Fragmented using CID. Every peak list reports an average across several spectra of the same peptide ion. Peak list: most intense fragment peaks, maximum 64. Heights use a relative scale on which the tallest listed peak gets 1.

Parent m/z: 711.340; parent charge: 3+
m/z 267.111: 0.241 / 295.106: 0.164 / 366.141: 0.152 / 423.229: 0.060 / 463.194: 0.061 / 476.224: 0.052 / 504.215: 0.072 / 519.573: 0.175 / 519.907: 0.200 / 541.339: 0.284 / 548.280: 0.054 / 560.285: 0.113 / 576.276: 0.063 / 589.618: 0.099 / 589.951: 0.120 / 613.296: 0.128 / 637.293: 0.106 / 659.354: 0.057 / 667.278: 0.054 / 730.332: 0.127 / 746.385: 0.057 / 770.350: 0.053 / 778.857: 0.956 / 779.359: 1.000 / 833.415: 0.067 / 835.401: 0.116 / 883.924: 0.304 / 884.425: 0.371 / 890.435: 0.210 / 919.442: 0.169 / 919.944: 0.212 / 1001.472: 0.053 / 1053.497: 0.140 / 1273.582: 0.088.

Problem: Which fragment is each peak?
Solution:
y3+ +FTR	423.23
y4+ +H	560.29
y5+ +V	659.35
y6+ +S	746.39
y7+ +S	833.42
y8+ +G	890.44
y9+ +Y	1053.50
y11+ +GY	1273.58
y11++	637.29
y12++ +W	730.33
y13++ +P	778.86
y14++ +L	835.40
y15++ +P	883.92
y15+++	589.62
y16++ +A	919.44
y16+++	613.30
b2+ +MY	295.11
b3+ +A	366.14
b4+ +P	463.19
b5+ +L	576.28
y13-NH3++	770.35
a2+	267.11
a5+	548.28
internal PWGY	504.22
internal PWGYY	667.28
y15+++ isotope	589.95
y13++ isotope	779.36
y15++ isotope	884.43
y16++ isotope	919.94

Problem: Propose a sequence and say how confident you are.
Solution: MYAPLPWGYYGSSVHFTR
Assignment confidence: 99%
Next best: none in contention